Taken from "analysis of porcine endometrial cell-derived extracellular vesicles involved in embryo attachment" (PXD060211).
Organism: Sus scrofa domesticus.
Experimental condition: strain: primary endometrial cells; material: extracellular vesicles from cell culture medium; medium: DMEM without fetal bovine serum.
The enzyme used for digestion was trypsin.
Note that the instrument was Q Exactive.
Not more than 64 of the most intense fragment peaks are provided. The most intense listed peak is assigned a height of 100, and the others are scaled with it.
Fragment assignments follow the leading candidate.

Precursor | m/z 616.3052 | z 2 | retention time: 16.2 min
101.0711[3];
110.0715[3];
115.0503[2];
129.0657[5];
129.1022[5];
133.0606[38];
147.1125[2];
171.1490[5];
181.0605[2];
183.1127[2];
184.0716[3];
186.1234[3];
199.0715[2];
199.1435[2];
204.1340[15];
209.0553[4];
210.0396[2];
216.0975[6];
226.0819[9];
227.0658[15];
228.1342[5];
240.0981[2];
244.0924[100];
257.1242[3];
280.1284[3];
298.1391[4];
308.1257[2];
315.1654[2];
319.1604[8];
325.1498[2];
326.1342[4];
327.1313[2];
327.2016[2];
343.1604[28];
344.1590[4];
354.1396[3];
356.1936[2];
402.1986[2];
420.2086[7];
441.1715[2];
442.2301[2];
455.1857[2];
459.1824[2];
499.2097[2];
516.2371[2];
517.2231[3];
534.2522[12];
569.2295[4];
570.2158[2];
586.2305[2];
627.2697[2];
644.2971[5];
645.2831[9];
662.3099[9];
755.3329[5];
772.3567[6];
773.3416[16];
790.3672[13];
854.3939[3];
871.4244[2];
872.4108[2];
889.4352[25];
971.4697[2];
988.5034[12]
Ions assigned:
ion	m/z
immonium Q	101.0711
y1-H2O	129.1022
y1	147.1125
internal-VV-CO	171.1490
y2-H2O	186.1234
internal-VV	199.1435
y2	204.1340
a2	216.0975
b2-H2O	226.0819
b2-NH3	227.0658
internal-QV	228.1342
b2	244.0924
internal-QQ	257.1242
a3	315.1654
y3	319.1604
b3-H2O	325.1498
b3-NH3	326.1342
internal-QVV	327.2016
b3	343.1604
internal-VQQ	356.1936
y4-H2O	402.1986
y4	420.2086
b4	442.2301
internal-QNTD	459.1824
y5-H2O	516.2371
y5-NH3	517.2231
y5	534.2522
y6-H2O	644.2971
y6-NH3	645.2831
y6	662.3099
y7-H2O	772.3567
y7-NH3	773.3416
y7	790.3672
y8-H2O	871.4244
y8-NH3	872.4108
y8	889.4352
y9-NH3	971.4697
y9	988.5034
Candidate: DQVVQQNTDGK (highly likely)
Modified residues: none
Molecular formula: C49H82N16O21
Calculated mass: 1230.5840 Da
Error: +9.6 ppm
Cleavages seen: 9 of 10
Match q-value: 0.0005
Precursor neutral mass: 1230.596 Da